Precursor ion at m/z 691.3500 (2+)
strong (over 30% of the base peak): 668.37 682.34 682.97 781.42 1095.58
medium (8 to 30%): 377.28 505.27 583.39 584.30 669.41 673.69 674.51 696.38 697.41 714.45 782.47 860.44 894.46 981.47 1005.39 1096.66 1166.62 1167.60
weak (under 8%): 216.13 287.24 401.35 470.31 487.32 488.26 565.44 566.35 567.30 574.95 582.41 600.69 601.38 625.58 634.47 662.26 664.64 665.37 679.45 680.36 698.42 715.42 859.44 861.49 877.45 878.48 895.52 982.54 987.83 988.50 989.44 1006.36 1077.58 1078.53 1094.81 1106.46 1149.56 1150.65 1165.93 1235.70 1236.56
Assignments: 377.28: y(3) +TEK | 505.27: y(4) +Q | 668.37: y(5) +Y | 781.42: y(6) +I | 894.46: y(7) +L | 981.47: y(8) +S | 1095.58: y(9) +N | 1166.62: y(10) +A | 634.47: y(11)(2+) +T | 216.13: b(2) +NT | 287.24: b(3) +A | 601.38: b(6) +NSL | 714.45: b(7) +I | 1005.39: b(9) +YQ | 1106.46: b(10) +T | 1235.70: b(11) +E | 487.32: y(4)-18 | 1077.58: y(9)-18 | 1149.56: y(10)-17 | 470.31: b(5)-18 | 583.39: b(6)-18 | 696.38: b(7)-18 | 697.41: b(7)-17 | 859.44: b(8)-18 | 860.44: b(8)-17 | 988.50: b(9)-17 | 682.34: precursor-18(2+) | 669.41: y(5) iso1 | 698.42: b(7)-17 iso1 | 715.42: b(7) iso1 | 782.47: y(6) iso1 | 861.49: b(8)-17 iso1 | 895.52: y(7) iso1 | 982.54: y(8) iso1 | 989.44: b(9)-17 iso1 | 1006.36: b(9) iso1 | 1096.66: y(9) iso1 | 1150.65: y(10)-17 iso1 | 1167.60: y(10) iso1 | 1236.56: b(11) iso1
Candidates: {"NTANSLIYQTEK": 0.99}
Modified residues: none
Elemental formula: C59H96N16O22
Precursor error: -2.2 ppm
Cleavages seen: 11 of 11
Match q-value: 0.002
Source protein: Chaperone protein DnaK (dnaK, P0C922)

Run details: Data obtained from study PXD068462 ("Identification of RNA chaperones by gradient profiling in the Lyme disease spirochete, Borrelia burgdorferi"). Sample from Borreliella burgdorferi. Sample conditions: run type: fraction series; strain: B31-5A4; material: cell lysate; medium: BSK-II medium; extract: glycerol gradient 10-40% fraction; fraction: fraction 2. Protein cleavage by trypsin. The fragmentation method was CID, and the measurements were made on LTQ Orbitrap Velos. Fragments were measured at unit resolution, so match them within 0.5 m/z.